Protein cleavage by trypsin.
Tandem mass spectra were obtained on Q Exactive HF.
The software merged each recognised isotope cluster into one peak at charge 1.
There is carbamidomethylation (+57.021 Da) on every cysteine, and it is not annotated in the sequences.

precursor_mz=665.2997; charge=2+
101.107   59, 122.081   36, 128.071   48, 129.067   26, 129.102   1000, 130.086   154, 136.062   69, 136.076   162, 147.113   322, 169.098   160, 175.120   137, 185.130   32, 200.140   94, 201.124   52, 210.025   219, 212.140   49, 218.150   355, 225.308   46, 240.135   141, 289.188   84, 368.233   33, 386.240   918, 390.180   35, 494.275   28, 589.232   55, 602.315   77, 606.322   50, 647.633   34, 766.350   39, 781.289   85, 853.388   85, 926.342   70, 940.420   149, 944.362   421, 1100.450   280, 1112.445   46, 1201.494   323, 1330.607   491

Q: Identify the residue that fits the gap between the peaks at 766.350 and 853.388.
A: They sit 87.038 apart, and that matches serine (S) (residue mass 87.032).

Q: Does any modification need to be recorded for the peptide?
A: None.

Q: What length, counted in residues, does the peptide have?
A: 12 amino acid residues.

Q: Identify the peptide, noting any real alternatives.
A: KTCSSCGYPAAK
Posterior probability: 0.99
Competing matches: none close

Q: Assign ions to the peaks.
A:
  147.113 y1
  218.150 y2
  289.188 y3
  386.240 y4
  606.322 y6
  766.350 y7
  853.388 y8
  940.420 y9
  1100.450 y10
  1201.494 y11
  390.180 b3
  781.289 b7
  944.362 b8
  1112.445 b10
  129.102 y1-H2O
  130.086 y1-NH3
  200.140 y2-H2O
  201.124 y2-NH3
  212.140 b2-H2O
  926.342 b8-H2O
  101.107 a1
  169.098 int. PA
  240.135 int. PAA
  136.076 imm Y